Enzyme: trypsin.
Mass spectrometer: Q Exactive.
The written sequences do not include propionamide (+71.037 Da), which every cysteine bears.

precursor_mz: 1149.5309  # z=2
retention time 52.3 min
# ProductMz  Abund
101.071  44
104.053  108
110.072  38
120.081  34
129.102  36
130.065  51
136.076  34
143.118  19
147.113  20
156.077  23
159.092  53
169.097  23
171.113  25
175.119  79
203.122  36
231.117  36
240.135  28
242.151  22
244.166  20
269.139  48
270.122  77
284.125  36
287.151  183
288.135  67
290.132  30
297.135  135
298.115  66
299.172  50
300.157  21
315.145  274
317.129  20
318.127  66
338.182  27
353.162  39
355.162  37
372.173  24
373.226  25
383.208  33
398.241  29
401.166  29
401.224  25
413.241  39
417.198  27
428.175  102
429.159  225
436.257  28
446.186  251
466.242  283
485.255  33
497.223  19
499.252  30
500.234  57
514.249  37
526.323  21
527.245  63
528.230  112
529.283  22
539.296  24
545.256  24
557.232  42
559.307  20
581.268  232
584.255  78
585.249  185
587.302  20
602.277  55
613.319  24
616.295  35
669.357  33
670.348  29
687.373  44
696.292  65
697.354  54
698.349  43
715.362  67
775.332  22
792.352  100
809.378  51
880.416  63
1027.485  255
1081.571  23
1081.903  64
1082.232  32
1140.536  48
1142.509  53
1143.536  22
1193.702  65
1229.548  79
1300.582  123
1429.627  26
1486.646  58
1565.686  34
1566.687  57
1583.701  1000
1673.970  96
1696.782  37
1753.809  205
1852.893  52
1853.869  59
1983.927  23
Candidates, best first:
1. QWMVGLPGEASDFALDDQYR	0.99
Molecular formula: C102H148N26O33S | Precursor error: +2.2 ppm | Share of listed intensity explained: 73% | Backbone bonds with an ion: 18 of 19 | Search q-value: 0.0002 | Measured neutral mass: 2297.047 Da
Peak assignments:
- y14, 1583.70
- y3, 466.24
- b2, 315.15
- y8, 1027.49
- b3, 446.19
- y4, 581.27
- b3-NH3, 429.16
- y16, 1753.81
- b5-NH3, 585.25
- a2, 287.15
- b2-H2O, 297.14
- y11, 1300.58
- b4-NH3, 528.23
- imm. M, 104.05
- b3-H2O, 428.18
- y14²⁺, 792.35
- y10, 1229.55
- y1, 175.12
- b6, 715.36
- WM internal, 318.13
- y5, 696.29
- y7, 880.42
- b4-H2O, 527.25
- y13, 1486.65
- y14-H2O iso1, 1566.69
- b5, 602.28
- b6-H2O, 697.35
- y9, 1142.51
- imm. W, 159.09
- y6, 809.38
- a1, 101.07
- PGEA internal, 355.16
- y15, 1696.78
- PGE internal, 284.13
- MV-CO internal, 203.12
- MV internal, 231.12
- imm. Y, 136.08
- y14-H2O, 1565.69
- imm. F, 120.08
- WM-CO internal, 290.13
- WMV internal, 417.20
- y2, 338.18
- y12, 1429.63
- GL internal, 171.11
- MVGL internal, 401.22
- b4, 545.26
- y18, 1983.93
- ALD internal, 300.16
- GL-CO internal, 143.12